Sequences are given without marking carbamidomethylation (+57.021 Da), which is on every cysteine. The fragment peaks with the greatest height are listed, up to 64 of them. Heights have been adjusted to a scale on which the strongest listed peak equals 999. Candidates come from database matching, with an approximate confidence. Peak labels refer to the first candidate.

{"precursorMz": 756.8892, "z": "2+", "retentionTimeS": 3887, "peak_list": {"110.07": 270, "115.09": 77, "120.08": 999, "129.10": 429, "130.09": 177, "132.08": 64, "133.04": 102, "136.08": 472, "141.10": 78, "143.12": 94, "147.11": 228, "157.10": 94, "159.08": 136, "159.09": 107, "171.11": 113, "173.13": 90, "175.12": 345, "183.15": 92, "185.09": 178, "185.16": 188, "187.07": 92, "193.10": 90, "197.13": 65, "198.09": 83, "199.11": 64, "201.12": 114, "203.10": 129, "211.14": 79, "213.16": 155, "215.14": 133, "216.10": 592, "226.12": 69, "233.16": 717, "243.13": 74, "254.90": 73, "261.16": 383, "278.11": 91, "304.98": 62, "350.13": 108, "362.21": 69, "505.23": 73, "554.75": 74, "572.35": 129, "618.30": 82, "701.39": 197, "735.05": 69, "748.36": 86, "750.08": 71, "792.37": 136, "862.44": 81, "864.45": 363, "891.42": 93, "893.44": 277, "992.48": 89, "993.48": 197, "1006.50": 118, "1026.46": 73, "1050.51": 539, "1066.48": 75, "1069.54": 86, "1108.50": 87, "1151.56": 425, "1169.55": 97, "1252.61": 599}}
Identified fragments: none made
Peptide candidates: unassigned

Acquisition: The peptides come from proteins digested with trypsin. Acquired on Q Exactive HF-X with HCD.